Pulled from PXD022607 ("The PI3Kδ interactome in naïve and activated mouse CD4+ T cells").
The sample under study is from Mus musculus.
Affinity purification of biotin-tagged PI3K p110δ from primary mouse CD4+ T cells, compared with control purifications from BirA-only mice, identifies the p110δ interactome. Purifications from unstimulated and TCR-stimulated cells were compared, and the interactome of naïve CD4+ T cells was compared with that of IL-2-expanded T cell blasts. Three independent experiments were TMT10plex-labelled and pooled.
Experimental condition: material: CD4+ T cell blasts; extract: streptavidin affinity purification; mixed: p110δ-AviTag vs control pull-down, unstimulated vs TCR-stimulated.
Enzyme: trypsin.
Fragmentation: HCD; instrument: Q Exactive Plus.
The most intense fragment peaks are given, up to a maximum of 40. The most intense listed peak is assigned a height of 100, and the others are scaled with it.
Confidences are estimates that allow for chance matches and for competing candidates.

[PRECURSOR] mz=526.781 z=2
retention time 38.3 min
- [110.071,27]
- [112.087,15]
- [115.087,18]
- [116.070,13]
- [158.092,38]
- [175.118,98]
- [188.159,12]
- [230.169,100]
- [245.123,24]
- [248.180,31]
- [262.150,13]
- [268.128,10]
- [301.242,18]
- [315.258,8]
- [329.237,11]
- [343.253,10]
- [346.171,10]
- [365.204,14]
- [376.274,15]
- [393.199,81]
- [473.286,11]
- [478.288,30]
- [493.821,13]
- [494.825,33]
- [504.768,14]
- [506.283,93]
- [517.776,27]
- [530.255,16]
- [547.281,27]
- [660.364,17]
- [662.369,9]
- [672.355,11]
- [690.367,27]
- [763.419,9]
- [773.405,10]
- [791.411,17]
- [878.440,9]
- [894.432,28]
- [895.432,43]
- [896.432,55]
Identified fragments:
- 230.169: intact tag
- 175.118: y1
- 506.283: b2
- 393.199: b1
- 158.092: y1-NH3
- 478.288: a2
- 690.367: b4
- 517.776: prec-H2O^2
- 547.281: y5
- 245.123: y2-NH3
- 791.411: b5
- 660.364: y6
- 530.255: y5-NH3
- 112.087: imm(R-NH3)
- 365.204: a1
- 262.150: y2
- 672.355: b4-H2O
- 773.405: b5-H2O
- 346.171: y3-NH3
- 763.419: a5
- 662.369: a4
- 878.440: b6
Candidate peptides:
1. (tmt)-M(diox)LPSTSR, probable
Modifications: a TMT 6/10/11-plex tag on the N-terminus and dioxidation on M1 | Theoretical neutral mass: 1051.5535 Da | Intensity explained: 65% | Species: Mus musculus | Stretches of unproven order: P3-S4